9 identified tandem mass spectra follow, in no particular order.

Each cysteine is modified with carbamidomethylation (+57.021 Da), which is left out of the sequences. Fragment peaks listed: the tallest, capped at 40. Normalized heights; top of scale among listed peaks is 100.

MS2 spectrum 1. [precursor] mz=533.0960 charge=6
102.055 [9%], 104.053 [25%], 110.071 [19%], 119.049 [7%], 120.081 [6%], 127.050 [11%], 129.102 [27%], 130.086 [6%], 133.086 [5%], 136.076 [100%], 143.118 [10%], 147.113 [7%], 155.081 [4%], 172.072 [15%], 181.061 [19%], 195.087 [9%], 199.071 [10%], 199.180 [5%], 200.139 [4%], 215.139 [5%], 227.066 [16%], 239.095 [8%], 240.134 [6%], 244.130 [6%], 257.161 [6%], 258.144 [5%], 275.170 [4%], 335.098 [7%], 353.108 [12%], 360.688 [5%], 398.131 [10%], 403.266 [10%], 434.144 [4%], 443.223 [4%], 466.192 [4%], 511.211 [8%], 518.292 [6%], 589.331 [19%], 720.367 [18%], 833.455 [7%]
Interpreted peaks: a1 102.055, imm. M 104.053, imm. H 110.071, y1-H2O 129.102, y1-NH3 130.086, imm. Y 136.076, y1 147.113, int. GN 172.072, int. GH 195.087, b2-H2O 227.066, int. DK 244.130, y2-H2O 257.161, y2-NH3 258.144, y2 275.170, y6++ 360.688, b4-H2O 398.131, y3 403.266, int. ADKQ 443.223, b5-H2O 511.211, y4 518.292, y5 589.331, y6 720.367, y7 833.455
What it could be:
* EDGNILGHKLEYNYNSHNVYIMADKQK, 0.90

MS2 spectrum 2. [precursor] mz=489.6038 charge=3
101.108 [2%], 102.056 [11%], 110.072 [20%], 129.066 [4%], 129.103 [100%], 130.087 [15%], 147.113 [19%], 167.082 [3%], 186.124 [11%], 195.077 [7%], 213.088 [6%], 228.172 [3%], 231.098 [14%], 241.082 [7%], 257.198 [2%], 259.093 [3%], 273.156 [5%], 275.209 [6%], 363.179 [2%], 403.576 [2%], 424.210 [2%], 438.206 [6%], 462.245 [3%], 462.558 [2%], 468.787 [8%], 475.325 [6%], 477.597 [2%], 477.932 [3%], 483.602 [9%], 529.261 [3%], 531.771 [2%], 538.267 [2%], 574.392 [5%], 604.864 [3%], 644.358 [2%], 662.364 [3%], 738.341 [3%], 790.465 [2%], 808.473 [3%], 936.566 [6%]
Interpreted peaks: imm. K 101.108, a1 102.056, imm. H 110.072, int. GA 129.066, y1-H2O 129.103, y1-NH3 130.087, y1 147.113, int. GK 186.124, int. VK 228.172, a2 231.098, b2-H2O 241.082, y2-H2O 257.198, b2 259.093, int. SGK 273.156, y2 275.209, int. PGAH 363.179, y12+++ 403.576, b9-H2O++ 438.206, int. PGAHV 462.245, y9++ 468.787, y4 475.325, precursor-H2O+++ 483.602, b11-H2O++ 538.267, y5 574.392, y12++ 604.864, b8-H2O 738.341, y9 936.566
What it could be:
* EESGKPGAHVTVKK, 0.90

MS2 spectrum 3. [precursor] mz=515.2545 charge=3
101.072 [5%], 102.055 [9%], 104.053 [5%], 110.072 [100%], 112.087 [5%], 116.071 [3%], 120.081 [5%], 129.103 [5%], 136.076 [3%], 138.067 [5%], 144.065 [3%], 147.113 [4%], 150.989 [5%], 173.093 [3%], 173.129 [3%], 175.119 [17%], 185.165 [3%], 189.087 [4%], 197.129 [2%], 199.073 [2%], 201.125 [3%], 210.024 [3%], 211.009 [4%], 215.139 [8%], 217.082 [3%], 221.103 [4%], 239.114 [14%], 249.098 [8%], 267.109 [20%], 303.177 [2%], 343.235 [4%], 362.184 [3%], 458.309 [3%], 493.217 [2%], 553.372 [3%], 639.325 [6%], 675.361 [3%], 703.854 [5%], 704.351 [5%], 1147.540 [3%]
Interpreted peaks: imm. Q 101.072, imm. E 102.055, imm. M 104.053, imm. H 110.072, imm. R-NH3 112.087, int. IS-CO 173.129, y1 175.119, int. SE-CO 189.087, int. SE-H2O 199.073, int. IS 201.125, int. SE 217.082, a2 239.114, b2-H2O 249.098, b2 267.109, y2 303.177, b3-H2O 362.184, y10++ 639.325, y11++ 703.854, y11++ M+1 704.351, y9-NH3 1147.540
What it could be:
* HEISEMNRMIQR, 0.90

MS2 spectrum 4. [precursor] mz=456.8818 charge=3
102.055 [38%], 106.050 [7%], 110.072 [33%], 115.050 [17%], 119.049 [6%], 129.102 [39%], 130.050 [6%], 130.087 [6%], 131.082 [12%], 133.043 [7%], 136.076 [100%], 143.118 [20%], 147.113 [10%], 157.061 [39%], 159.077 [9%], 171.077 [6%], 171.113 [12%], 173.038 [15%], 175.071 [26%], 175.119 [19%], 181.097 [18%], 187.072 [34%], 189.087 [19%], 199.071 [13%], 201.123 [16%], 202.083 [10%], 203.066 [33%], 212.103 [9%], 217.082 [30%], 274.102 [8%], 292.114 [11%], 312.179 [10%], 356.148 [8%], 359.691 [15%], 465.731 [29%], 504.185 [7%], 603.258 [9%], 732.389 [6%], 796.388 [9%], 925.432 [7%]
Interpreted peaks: imm. E 102.055, y1-H2O 129.102, y1-NH3 130.087, y1 147.113, a2 175.071, b2 203.066, b3 274.102, b12-NH3++ 603.258, y7-CH4SO 732.389, y7 796.388, y8 925.432
What it could be:
* SDAGLESDTAM[Oxidation]KK, 0.90

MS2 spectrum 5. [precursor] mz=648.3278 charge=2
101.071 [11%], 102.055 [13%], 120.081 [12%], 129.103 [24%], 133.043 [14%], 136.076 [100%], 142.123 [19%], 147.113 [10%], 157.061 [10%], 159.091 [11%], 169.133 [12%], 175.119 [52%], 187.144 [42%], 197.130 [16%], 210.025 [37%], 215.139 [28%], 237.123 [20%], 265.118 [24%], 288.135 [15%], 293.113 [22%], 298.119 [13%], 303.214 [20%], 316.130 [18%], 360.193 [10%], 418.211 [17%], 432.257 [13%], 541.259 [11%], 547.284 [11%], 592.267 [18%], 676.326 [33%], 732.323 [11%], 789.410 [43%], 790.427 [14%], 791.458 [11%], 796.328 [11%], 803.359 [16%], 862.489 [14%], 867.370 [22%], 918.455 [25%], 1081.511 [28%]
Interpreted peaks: imm. E 102.055, imm. Y 136.076, y1 175.119, a2 187.144, b2-H2O 197.130, b2 215.139, int. TY-CO 237.123, int. TY 265.118, int. YE 293.113, y2 303.214, b3-H2O 360.193, y3 432.257, y8++ 541.259, y4 547.284, y5 676.326, y6 789.410, y7 918.455, y8 1081.511
What it could be:
* LTYEIEDEKR, 0.99

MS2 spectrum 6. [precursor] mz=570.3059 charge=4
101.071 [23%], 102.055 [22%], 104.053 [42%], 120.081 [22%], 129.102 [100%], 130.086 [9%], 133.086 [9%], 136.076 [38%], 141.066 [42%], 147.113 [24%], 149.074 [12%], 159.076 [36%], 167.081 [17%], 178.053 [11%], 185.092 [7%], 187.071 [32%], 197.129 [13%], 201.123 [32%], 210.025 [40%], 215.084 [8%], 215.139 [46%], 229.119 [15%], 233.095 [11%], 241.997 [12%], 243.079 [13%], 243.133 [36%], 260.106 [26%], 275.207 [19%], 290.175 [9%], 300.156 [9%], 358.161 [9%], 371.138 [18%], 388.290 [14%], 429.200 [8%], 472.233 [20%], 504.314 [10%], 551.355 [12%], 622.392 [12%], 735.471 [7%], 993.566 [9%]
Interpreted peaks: imm. Q 101.071, imm. E 102.055, imm. M 104.053, y1-H2O 129.102, y1-NH3 130.086, imm. Y 136.076, y1 147.113, a2 159.076, b2 187.071, y2 275.207, b3 300.156, int. DLE 358.161, y3 388.290, b4 429.200, y4 551.355, y5 622.392, y6 735.471, y8 993.566
What it could be:
* ADLEMQIENLKEELAYLKK, 0.99

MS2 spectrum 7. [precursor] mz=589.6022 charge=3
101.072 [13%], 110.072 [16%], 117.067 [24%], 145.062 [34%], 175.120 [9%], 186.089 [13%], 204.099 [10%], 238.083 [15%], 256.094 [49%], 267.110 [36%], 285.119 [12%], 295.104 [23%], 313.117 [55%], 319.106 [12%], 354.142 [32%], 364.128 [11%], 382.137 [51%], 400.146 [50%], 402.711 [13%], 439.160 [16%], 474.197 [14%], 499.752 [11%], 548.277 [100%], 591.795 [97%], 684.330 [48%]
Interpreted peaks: imm. Q 101.072, imm. H 110.072, int. GS-CO 117.067, int. GS 145.062, y1 175.120, int. GQ 186.089, b3-H2O 238.083, b3 256.094, a4 285.119, b4-H2O 295.104, b4 313.117, b5-H2O 382.137, b5 400.146, y8++ 402.711, b6-H2O 439.160, y10++ 499.752, y11++ 548.277, y12++ 591.795, y14++ 684.330
What it could be:
* [Gln->pyro-Glu]-QGSGSGQSPGHGQRGSGSR, 0.90

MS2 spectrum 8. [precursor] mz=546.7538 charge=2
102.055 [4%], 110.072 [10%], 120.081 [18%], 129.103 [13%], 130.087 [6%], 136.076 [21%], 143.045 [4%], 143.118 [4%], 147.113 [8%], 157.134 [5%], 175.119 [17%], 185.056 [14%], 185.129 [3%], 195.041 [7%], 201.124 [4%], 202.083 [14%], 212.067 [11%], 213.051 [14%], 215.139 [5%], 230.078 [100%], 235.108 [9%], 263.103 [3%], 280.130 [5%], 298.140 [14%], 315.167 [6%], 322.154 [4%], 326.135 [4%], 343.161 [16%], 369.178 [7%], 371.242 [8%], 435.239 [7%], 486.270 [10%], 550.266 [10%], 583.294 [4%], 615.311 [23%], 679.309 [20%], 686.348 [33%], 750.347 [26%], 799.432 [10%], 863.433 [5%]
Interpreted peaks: imm. E 102.055, int. LA-CO 157.134, y1 175.119, int. LA 185.129, a2 202.083, b2-H2O 212.067, b2-NH3 213.051, b2 230.078, a3 315.167, y2 322.154, b3-NH3 326.135, b3 343.161, y3-CH4SO 371.242, y3 435.239, y4-CH4SO 486.270, y4 550.266, y5-CH4SO 615.311, y5 679.309, y6-CH4SO 686.348, y6 750.347, y7-CH4SO 799.432, y7 863.433
What it could be:
* DNLAEDIM[Oxidation]R, 0.99

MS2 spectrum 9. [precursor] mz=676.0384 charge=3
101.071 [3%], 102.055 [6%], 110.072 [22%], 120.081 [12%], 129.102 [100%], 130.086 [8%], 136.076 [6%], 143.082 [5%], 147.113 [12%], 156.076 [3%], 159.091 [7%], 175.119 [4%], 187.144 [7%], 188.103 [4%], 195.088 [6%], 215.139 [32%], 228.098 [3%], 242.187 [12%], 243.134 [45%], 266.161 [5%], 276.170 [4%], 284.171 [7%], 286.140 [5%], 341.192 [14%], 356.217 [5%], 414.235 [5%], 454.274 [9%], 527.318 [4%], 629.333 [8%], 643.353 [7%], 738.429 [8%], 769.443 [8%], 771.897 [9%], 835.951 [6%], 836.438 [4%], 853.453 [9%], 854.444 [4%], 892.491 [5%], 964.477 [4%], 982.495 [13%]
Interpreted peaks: imm. E 102.055, imm. H 110.072, imm. F 120.081, y1-H2O 129.102, y1-NH3 130.086, y1 147.113, int. GH 195.088, a2 215.139, int. LK 242.187, b2 243.134, y2-H2O 266.161, int. FK 276.170, y2 284.171, int. GID 286.140, y3 341.192, b3 356.217, int. KGID 414.235, y4 454.274, y11++ 629.333, y7 738.429, b7 769.443, y14++ 771.897, y15++ 835.951, y8-NH3 836.438, y8 853.453, y16++ 892.491, y9-H2O 964.477, y9 982.495
What it could be:
* IELKGIDFKEDGNILGHK, 0.99

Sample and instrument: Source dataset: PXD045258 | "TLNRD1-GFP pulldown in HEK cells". Sample organism: Homo sapiens. Cleavage enzyme: trypsin. Data were collected with HCD fragmentation on Orbitrap Fusion Lumos.